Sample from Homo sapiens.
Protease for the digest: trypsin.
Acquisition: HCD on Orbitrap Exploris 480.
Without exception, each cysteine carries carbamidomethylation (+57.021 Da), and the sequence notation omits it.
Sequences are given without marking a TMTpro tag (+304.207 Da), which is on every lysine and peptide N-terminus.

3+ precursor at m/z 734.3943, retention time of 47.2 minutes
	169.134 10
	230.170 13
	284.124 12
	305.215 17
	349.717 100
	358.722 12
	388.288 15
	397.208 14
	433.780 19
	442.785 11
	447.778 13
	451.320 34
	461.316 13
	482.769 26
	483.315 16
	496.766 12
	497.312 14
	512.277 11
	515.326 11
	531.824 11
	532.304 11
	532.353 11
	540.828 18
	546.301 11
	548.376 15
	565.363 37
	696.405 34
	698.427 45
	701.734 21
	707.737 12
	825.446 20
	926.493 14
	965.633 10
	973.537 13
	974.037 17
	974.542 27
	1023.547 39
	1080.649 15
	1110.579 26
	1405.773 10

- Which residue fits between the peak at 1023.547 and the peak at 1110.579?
  The gap equals 87.032 and corresponds to serine (S), which has a residue mass of 87.032.

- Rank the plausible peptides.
  RAPS(+79.97)PVVSPTEMNK
Conf.: 0.99
Competing matches: none in contention

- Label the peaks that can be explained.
  cleaved tag 305.22
b_4-H3PO4^2 349.72
b_6-H3PO4^2 447.78
y_1 451.32
b_1 461.32
b_6^2 496.77
b_7-H3PO4^2 497.31
y_6^2 512.28
b_2-NH3 515.33
b_2 532.35
b_8-H3PO4^2 540.83
b_7^2 546.30
y_2 565.36
y_3 696.41
b_4-H3PO4 698.43
prec-H3PO4^3 701.73
y_4 825.45
y_5 926.49
y_6 1023.55
b_8-H3PO4 1080.65
y_7 1110.58
y_10 1405.77

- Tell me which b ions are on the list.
  b1, b2, b6 and b7.

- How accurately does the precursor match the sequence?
  Theory gives m/z 734.3930; the error is then +1.7 ppm.

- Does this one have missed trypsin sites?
  1, located after R1.